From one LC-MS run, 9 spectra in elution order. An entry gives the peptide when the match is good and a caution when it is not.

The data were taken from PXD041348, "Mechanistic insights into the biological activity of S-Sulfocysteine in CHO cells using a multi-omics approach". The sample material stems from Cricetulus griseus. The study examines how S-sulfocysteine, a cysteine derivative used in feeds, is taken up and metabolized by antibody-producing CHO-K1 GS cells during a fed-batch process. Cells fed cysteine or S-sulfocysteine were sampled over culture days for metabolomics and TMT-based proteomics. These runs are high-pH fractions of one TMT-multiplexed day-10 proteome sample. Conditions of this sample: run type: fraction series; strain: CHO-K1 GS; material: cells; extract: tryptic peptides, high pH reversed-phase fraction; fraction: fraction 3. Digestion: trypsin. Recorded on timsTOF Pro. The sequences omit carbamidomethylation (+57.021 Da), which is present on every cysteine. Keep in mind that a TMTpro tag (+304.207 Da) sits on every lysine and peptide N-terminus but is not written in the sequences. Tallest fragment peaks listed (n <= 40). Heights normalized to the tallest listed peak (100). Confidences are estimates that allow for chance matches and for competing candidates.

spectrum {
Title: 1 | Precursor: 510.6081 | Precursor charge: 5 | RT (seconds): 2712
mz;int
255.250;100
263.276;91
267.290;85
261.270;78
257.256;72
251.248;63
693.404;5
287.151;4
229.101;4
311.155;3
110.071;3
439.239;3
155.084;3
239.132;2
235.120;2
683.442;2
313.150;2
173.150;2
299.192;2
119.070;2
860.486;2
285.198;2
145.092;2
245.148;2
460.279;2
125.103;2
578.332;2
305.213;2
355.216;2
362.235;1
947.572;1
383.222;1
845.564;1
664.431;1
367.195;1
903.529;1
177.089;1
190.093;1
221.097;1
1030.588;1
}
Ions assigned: no assignments
Leading candidate: unassigned

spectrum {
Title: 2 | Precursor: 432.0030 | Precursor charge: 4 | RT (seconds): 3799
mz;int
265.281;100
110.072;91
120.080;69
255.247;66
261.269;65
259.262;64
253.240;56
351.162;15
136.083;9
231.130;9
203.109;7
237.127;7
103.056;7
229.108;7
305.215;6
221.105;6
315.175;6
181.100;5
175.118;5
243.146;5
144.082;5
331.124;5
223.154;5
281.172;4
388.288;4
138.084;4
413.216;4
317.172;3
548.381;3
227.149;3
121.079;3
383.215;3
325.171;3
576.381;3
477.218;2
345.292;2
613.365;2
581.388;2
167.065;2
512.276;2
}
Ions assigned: no assignments
Leading candidate: no peptide assigned

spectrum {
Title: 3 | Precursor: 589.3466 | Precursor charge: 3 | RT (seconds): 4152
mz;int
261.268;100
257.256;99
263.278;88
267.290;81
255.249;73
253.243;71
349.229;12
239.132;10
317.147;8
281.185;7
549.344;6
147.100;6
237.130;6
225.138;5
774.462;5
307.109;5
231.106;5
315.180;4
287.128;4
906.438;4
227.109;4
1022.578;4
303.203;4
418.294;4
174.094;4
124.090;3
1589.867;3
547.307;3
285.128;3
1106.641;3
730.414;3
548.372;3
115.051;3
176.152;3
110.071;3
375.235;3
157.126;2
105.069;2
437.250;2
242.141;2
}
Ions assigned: no assignments
Leading candidate: not identified

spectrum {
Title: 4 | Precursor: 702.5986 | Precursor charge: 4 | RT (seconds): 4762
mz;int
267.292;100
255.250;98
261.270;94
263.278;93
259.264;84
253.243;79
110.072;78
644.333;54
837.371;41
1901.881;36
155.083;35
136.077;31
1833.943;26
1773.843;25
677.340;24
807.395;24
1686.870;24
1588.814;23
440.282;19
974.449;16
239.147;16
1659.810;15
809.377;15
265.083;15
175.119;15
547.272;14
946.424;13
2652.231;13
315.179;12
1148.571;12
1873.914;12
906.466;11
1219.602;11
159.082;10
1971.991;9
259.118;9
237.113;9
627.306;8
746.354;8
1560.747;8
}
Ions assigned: no assignments
Leading candidate: no reliable match

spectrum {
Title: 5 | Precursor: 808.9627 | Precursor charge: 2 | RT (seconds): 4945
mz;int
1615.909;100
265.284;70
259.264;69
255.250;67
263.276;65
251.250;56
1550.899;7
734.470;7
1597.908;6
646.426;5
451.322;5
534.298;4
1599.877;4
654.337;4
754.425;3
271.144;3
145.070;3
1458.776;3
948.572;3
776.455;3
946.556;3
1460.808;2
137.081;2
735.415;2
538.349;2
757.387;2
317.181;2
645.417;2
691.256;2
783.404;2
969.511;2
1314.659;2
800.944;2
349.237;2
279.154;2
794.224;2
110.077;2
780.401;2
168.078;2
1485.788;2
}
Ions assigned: y1 (451.322), y2 (538.349), b3 (654.337), y4 (734.470), y6-17 (946.556)
Leading candidate: SFDQTPVSK (0.50); or other (0.50)

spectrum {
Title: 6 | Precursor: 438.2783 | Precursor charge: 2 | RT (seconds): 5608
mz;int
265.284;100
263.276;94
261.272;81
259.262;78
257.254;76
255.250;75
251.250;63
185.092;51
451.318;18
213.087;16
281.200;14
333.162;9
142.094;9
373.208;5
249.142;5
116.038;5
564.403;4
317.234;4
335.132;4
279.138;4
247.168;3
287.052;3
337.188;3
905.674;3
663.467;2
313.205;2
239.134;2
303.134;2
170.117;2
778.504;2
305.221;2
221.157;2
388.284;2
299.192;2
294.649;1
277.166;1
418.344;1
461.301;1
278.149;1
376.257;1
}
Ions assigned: no assignments
Leading candidate: no peptide assigned

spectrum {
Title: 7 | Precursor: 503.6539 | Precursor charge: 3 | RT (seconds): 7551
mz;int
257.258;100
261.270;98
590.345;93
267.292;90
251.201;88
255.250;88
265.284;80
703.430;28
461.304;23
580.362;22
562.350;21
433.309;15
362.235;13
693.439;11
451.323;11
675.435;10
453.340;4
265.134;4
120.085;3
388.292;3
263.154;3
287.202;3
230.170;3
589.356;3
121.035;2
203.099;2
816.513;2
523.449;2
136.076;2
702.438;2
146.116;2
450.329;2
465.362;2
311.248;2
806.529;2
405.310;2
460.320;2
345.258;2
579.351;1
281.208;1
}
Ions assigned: b1 (362.235), a2 (433.309), y1 (451.323), b2 (461.304), a3 (562.350), y2 (580.362), b3 (590.345), y3-18 (675.435), y3 (693.439), b4 (703.430), y4 (806.529), b5 (816.513)
Leading candidate: GVEILLEK (0.98)

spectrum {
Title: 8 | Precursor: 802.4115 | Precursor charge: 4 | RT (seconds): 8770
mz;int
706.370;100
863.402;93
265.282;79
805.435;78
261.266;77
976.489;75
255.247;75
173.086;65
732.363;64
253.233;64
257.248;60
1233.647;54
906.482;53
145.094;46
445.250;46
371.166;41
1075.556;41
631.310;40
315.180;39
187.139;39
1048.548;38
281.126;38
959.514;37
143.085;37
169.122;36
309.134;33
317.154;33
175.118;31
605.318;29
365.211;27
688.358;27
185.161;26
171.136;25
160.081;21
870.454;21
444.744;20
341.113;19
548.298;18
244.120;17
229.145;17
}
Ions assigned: no assignments
Leading candidate: no confident match

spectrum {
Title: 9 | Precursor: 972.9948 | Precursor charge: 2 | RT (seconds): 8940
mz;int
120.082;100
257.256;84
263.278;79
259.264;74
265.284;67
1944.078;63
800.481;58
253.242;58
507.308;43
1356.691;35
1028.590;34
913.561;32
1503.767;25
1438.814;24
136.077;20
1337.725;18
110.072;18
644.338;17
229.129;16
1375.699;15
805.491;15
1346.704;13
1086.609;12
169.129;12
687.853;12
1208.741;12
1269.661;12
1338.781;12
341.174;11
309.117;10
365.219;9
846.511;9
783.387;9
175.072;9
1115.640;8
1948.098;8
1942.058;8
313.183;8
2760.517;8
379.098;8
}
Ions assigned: no assignments
Leading candidate: no confident match